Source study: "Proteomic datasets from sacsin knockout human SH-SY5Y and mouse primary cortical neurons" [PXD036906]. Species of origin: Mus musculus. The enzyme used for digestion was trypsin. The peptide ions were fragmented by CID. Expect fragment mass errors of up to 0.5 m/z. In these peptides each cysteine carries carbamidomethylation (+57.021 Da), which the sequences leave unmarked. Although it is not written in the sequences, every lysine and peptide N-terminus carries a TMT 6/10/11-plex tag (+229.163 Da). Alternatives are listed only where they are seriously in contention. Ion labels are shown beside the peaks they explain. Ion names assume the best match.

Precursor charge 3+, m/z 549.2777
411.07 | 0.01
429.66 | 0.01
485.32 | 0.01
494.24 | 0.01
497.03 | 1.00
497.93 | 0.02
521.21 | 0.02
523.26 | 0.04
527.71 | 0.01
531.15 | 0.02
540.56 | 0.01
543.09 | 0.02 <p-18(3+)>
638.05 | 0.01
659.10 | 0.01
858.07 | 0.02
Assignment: SAASIEGYYYHR - highly likely, 90%
Chemical formula: C72[13C]4H109N18[15N]O22
Calculated monoisotopic mass: 1644.8099 Da
Explained intensity: 2%
Bonds covered: 0 of 11
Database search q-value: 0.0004
Organism: Mus musculus
Measured neutral mass: 1644.811 Da
Stretches of unproven order: S1-R12